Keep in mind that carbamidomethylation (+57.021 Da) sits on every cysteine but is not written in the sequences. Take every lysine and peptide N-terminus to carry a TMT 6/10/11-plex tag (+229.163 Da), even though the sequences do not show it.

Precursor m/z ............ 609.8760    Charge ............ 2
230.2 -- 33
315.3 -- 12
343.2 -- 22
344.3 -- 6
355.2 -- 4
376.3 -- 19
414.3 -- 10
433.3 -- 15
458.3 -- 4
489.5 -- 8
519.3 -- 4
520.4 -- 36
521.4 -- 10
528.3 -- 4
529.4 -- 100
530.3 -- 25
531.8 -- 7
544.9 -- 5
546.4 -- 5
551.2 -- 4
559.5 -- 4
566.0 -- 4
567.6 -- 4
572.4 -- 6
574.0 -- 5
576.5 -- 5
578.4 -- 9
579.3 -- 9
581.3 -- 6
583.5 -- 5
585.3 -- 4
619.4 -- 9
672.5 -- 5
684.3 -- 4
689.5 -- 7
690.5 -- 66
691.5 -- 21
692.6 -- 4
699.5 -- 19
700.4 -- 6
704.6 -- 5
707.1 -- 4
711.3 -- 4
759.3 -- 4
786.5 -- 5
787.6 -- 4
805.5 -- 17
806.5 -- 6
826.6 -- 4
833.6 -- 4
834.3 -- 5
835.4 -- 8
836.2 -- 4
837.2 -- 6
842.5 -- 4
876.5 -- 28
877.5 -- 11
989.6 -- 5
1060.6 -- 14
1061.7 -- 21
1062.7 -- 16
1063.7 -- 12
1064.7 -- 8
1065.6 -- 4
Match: IADAVSGK
Estimated confidence: 0.99
Intensity explained: 61%; Cleavages seen: 7 of 7; Organism: Pelagomonas calceolata; Neutral mass: 1217.737 Da
Peak annotations: b3 = 529.4; y5 = 690.5; y3 = 520.4; y7 = 876.5; b3 13C = 530.3; b1 = 343.2; y5 13C = 691.5; b5 = 699.5; y1 = 376.3; y6 = 805.5; y2 = 433.3; a1 = 315.3; y7 13C = 877.5; y3 13C = 521.4; b2 = 414.3; y4 = 619.4; b5 13C = 700.4; y6 13C = 806.5; a4 = 572.4; b6 = 786.5; y5-H2O = 672.5

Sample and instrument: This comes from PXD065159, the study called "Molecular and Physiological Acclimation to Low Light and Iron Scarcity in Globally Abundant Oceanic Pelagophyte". Source species: Pelagomonas calceolata. Conditions of this sample: strain: CCMP1756; material: cells; medium: Aquil synthetic seawater; mixed conditions: iron replete, deplete and resupply at high and low light, day and night, plus pooled reference; fraction: 10. The proteins were cleaved with trypsin. The measurements used LTQ Orbitrap Velos as the mass spectrometer and CID for fragmentation. Low-resolution MS/MS; allow 0.5 m/z on fragment masses.